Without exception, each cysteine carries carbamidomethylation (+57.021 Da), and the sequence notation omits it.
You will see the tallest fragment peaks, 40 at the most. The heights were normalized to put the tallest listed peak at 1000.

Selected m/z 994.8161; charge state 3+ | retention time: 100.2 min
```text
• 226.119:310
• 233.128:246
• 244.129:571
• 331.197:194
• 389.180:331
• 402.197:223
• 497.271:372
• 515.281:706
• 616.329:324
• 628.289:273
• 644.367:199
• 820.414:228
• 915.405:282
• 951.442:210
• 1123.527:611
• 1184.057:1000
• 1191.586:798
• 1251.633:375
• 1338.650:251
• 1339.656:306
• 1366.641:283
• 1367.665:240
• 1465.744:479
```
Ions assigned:
1184.057,y20++
515.281,b5
1123.527,y10
244.129,int(DK)
1465.744,y13
1251.633,y11
497.271,b5-H2O
616.329,b6
1366.641,y12
1338.650,b24-H2O++
402.197,b4
Top hit: SADKITPWNFDEIVDKESSAEAFINR - 0.90
PTMs: none
Formula: C132H200N34O45
Precursor mass error: -4.8 ppm
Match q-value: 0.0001
Protein match: CRISPR-associated endonuclease Cas9 (cas9, Q8DTE3)
Residues: 469-494
Species: Streptococcus mutans

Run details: Sample organism: Streptococcus mutans serotype C. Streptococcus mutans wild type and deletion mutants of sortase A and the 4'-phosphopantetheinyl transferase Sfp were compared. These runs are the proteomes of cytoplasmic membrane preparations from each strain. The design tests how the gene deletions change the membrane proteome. The sample was digested using trypsin. These spectra were measured on Q Exactive HF.